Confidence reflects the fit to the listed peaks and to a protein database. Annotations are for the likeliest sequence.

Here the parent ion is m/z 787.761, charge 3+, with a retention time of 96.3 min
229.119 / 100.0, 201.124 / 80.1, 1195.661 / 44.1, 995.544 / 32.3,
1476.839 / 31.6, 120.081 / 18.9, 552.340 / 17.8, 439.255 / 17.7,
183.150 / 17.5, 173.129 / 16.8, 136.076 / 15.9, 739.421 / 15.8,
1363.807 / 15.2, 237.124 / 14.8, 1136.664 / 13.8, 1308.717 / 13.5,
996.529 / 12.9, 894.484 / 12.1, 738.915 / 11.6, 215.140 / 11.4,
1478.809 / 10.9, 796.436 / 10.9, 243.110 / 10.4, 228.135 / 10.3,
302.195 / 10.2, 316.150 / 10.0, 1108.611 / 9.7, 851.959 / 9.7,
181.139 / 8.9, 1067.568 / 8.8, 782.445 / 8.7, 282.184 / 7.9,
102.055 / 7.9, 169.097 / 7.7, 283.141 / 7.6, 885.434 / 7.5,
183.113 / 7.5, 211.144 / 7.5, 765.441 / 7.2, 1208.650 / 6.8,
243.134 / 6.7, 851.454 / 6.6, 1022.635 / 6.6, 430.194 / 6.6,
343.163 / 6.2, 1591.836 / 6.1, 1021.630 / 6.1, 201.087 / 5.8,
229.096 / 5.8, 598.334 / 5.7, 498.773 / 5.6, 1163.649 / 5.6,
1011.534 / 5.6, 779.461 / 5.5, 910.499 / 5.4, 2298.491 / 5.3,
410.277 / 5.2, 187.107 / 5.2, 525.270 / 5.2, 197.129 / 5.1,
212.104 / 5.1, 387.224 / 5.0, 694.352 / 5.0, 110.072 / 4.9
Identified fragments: {"302.195": "y2 +FK[Label:13C(6)15N(2)]", "439.255": "y3 +H", "552.340": "y4 +L", "765.441": "y6 +NV", "894.484": "y7 +E", "995.544": "y8 +T", "1108.611": "y9 +I", "1195.661": "y10 +S", "598.334": "y10++", "1476.839": "y13 +PAI", "738.915": "y13++", "229.119": "b2 +VE", "885.434": "b8", "851.454": "y15-NH3++", "201.124": "a2", "169.097": "int PA", "197.129": "int IT-H2O", "212.104": "int NP", "215.140": "int IT", "228.135": "int VQ", "243.110": "int QN", "243.134": "int EL", "282.184": "int PAI", "283.141": "int NPA", "316.150": "int LSD", "343.163": "int DVQ", "430.194": "int SDVQ", "102.055": "imm(E)", "110.072": "imm(H)", "120.081": "imm(F)", "739.421": "y13++ M+1", "851.959": "y15-NH3++ M+1"}
First choice: VELSDVQNPAISITENVLHFK[Label:13C(6)15N(2)]
How sure: 99%
Mods: a heavy SILAC label on K21 | Calculated monoisotopic mass: 2360.2467 Da | Share of listed intensity explained: 66% | Protein: Very-long-chain (3R)-3-hydroxyacyl-CoA dehydratase 3 (HACD3, Q9P035) | Position in protein: 23-43 | Neutral mass: 2360.261 Da

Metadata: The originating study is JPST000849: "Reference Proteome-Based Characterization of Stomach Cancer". Sample: Homo sapiens. The sample: strain: SNU-16; material: cells; health: stomach cancer; fraction: fraction 6. Peptides were generated by digestion with trypsin. The peptide ions were fragmented by HCD; the mass spectrometer was Q Exactive.